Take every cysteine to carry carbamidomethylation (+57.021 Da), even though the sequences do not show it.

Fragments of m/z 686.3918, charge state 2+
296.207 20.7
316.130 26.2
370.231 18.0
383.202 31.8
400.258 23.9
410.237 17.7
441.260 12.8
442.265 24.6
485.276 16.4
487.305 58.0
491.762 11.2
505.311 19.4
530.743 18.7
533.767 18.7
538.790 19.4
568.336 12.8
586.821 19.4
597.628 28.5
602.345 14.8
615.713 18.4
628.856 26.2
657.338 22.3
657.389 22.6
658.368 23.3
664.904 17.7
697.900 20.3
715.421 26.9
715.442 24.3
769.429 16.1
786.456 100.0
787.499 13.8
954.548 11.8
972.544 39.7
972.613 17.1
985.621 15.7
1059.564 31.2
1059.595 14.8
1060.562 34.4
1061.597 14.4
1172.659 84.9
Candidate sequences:
#1 KALSWAIDNVVR	near certain, 99%
Mods: none
Molecular formula: C62H102N18O17
Theoretical neutral mass: 1370.7670 Da
Error: +1.5 ppm
Matched intensity: 48%
Cleavages seen: 6 of 11
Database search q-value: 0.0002
Taxon: Arabidopsis thaliana
Stretches of unproven order: K1-A2, I7-D8, N9-R12
Assigned peaks: 400.258 (b4); 487.305 (y4); 491.762 (b9-NH3^2+); 568.336 (b5-H2O); 586.821 (y10^2+); 657.389 (b6); 715.421 (y6); 769.429 (y7-NH3); 786.456 (y7); 972.544 (y8); 1059.564 (y9); 1060.562 (y9 isotope); 1172.659 (y10)

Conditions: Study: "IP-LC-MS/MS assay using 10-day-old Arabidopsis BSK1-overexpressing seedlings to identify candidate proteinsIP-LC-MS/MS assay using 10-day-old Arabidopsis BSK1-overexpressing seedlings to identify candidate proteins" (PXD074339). Source organism: Arabidopsis thaliana. Recorded for this sample: material: seedlings; time: 10 days; extract: anti-GFP immunoprecipitation. The proteins underwent trypsin digestion. How were the spectra acquired? On timsTOF Pro, using CID.